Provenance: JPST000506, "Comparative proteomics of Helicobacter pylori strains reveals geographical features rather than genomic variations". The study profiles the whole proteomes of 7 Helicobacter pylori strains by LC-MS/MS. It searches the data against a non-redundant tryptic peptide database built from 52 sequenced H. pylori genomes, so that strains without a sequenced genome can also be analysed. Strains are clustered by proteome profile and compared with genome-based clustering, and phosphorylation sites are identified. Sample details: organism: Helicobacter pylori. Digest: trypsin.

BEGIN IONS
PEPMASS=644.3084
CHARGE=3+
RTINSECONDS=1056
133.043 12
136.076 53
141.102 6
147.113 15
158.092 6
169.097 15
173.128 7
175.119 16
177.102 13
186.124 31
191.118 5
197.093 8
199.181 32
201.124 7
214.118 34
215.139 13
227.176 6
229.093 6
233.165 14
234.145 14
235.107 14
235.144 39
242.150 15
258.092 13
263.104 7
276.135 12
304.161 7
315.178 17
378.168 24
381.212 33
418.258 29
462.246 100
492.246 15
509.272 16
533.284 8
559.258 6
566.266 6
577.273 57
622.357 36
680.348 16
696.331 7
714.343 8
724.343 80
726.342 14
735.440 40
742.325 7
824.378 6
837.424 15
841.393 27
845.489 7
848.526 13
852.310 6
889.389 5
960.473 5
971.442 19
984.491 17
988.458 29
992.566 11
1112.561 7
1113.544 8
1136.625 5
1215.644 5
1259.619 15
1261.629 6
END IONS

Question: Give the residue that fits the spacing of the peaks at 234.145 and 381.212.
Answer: Delta = 147.067; match: phenylalanine (F) (residue mass 147.068).

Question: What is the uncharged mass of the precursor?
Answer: By the relation M = (m/z − 1.00728) × 3, M is 1929.903 Da.

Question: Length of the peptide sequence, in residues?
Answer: 17 residues in total.

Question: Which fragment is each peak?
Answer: imm. C(cam) = 133.043, imm. Y = 136.076, y1 = 147.113, y2 = 234.145, a2 = 235.144, b3 = 378.168, y3 = 381.212, y4-NH3 = 492.246, y4 = 509.272, y5 = 622.357, y6 = 735.440, y7 = 848.526, b7 = 852.310, y9 = 992.566, y11 = 1136.625

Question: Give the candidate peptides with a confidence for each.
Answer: VYDPC(cam)C(cam)GSGSLLLQFSK
ID confidence: 0.99

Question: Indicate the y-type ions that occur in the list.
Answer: y1, y2, y3, y4, y5, y6, y7, y9 and y11.